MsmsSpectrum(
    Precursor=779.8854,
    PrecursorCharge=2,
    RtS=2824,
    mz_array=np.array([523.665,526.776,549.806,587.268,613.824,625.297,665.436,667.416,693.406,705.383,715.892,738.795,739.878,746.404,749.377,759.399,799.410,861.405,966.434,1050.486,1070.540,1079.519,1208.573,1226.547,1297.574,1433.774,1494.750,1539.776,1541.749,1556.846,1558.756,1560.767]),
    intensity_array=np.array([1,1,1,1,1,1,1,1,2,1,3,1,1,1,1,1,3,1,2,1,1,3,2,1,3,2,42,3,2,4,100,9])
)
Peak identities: b7 (966.43); b8 (1079.52); b9 (1226.55); prec (1558.76)
Hits:
1. M(+15.99)LREYQELM(+15.99)SVK, probability 90%
PTMs: oxidation on M1 and oxidation on M9; Elemental formula: C66H111N17O22S2; Calculated monoisotopic mass: 1557.7531 Da; Mass error: +2.0 ppm; Intensity explained: 53%; Cleavages seen: 3 of 11; Taxon: Homo sapiens; Order not fixed by the main ion series: M1-E7, S10-K12

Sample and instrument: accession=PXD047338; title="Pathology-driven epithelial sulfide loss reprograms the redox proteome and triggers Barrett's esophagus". The biological source of the sample is Homo sapiens. The sample: material: esophageal biopsy. Proteins were digested with trypsin. Measured on timsTOF Pro 2.